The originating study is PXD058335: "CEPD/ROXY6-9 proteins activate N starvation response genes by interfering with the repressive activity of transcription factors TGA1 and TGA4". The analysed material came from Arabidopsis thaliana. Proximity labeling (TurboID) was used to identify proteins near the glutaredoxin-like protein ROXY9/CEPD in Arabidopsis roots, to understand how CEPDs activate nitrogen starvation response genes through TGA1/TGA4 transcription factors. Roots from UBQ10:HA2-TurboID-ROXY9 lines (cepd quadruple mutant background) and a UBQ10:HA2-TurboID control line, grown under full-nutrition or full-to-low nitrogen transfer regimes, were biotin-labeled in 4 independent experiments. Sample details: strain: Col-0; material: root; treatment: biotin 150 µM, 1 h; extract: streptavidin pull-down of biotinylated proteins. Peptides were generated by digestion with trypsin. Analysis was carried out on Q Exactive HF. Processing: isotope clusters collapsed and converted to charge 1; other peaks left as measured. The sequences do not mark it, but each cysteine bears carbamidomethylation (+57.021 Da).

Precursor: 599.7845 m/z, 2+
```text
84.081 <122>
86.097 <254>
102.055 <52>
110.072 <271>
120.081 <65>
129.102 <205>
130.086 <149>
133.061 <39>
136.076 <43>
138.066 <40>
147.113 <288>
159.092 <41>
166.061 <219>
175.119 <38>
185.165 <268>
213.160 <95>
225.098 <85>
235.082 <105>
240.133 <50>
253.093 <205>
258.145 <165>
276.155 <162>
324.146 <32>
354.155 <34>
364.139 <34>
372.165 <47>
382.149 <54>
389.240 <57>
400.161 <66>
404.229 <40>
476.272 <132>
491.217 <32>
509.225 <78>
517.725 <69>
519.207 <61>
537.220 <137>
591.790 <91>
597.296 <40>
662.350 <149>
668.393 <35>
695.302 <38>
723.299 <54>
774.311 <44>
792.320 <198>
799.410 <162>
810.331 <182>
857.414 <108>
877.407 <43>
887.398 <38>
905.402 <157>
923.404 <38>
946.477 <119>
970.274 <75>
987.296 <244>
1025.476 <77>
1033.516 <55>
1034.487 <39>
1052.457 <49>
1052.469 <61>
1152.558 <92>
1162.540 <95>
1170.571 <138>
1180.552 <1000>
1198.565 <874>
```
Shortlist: {"(+27.99)-HSFHWSLEK": 0.90}
Mods: formylation on the N-terminus
Mass error: -1.9 ppm
Intensity explained: 64%
Order taken from the database: none
Matched peaks:
84.081 → imm K-NH3
86.097 → imm L/I
102.055 → imm E
110.072 → imm H
120.081 → imm F
129.102 → y1-H2O
130.086 → y1-NH3
138.066 → a1
147.113 → y1
159.092 → imm W
166.061 → b1
225.098 → a2
235.082 → b2-H2O
253.093 → b2
258.145 → y2-H2O
276.155 → y2
324.146 → internal HW
372.165 → a3
382.149 → b3-H2O
389.240 → y3
400.161 → b3
476.272 → y4
509.225 → a4
517.725 → b8-H2O^2
519.207 → b4-H2O
537.220 → b4
662.350 → y5
695.302 → a5
723.299 → b5
792.320 → b6-H2O
799.410 → y6
810.331 → b6
905.402 → b7-H2O
946.477 → y7
1033.516 → y8
1052.457 → b8
1198.565 → prec